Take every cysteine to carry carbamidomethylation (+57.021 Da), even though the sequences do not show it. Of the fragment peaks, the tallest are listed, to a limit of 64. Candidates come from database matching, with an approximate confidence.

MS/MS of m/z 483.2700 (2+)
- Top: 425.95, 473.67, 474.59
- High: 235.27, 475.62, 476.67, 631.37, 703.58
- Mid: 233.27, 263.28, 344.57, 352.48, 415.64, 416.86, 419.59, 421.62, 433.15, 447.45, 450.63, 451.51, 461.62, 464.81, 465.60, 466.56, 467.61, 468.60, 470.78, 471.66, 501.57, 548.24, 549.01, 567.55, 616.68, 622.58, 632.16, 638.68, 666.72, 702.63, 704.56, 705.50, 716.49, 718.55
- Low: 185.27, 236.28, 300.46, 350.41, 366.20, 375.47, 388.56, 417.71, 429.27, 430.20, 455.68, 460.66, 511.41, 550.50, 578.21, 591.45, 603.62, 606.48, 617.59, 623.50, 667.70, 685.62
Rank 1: DFSDITK(+6)K(+6) (0.95)
Mods: a heavy SILAC label on K7 and a heavy SILAC label on K8
Bonds covered: 5 of 7
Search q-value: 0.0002
From protein: Nucleolar RNA helicase 2 (DDX21, Q9NR30)
Residues: 279-286
Protein's organism: Homo sapiens
Annotated peaks: 388.56 = y3, 501.57 = y4, 616.68 = y5, 703.58 = y6, 425.95 = y7++, 263.28 = b2, 350.41 = b3, 685.62 = y6-H2O, 235.27 = a2, 617.59 = y5 M+1, 704.56 = y6 M+1

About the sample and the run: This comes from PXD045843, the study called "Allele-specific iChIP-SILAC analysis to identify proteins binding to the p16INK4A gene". Sample origin: Homo sapiens. The sample: strain: HCT116; material: cells; treatment: anti-FLAG immunoprecipitation (iChIP of p16INK4A locus). The digest was prepared with trypsin. Setup: LTQ Orbitrap Velos, CID. MS2 resolution: low (0.5 m/z tolerance).